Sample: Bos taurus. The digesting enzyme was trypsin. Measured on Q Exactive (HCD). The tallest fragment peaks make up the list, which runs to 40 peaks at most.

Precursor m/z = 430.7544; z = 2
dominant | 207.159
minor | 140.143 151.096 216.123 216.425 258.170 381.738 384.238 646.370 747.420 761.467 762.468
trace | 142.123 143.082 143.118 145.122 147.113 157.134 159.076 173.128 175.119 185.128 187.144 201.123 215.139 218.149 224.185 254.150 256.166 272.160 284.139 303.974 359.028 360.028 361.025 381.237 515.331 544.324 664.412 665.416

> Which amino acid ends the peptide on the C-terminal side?
It is arginine (R).

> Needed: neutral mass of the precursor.
859.494 Da = 2 × (m/z − 1.00728).

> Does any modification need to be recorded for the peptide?
None to report.

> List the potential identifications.
1. LTMNLLR | confident, 98%

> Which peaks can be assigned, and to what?
y1 175.119, y4 515.331, y4(2+) 258.170, y5 646.370, y6 747.420, b2 215.139, a2 187.144

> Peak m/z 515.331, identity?
The peak at m/z 515.331 belongs to y4, i.e. the last 4 residues (NLLR), charge 1+.

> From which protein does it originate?
Calcium binding protein 39 like (CAB39L, F1MMV6), residues 287 to 293.

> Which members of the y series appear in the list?
y1, y4, y5 and y6.